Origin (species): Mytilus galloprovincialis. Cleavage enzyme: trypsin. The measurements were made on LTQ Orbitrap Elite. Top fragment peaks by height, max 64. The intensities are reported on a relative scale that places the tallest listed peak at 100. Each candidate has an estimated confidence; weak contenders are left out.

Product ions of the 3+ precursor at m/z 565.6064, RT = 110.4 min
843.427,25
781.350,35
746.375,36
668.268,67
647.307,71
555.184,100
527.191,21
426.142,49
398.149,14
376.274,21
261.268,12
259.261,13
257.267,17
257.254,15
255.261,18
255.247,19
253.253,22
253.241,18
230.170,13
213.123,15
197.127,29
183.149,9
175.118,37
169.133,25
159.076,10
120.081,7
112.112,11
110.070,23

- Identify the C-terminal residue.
  That is arginine (R).

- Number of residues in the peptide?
  It has 15 residues.

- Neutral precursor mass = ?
  1693.797 Da, found by subtracting 1.00728 from the m/z and multiplying the difference by 3.

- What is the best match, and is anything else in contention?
  * (+42.01)-MDHEILAPVSAQGER, probability 99%

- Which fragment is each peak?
  b4 555.184
y6 647.307
b5 668.268
b3 426.142
y1 175.118
y7 746.375
b6 781.350
internal PV 197.127
y8 843.427
internal PV-CO 169.133
imm H 110.070
a4 527.191
a3 398.149
internal SA 159.076

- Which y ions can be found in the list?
  y1, y6, y7 and y8.

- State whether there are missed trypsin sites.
  No site was missed.

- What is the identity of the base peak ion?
  The peak at m/z 555.184 belongs to b4, i.e. the first 4 residues (MDHE), charge 1+.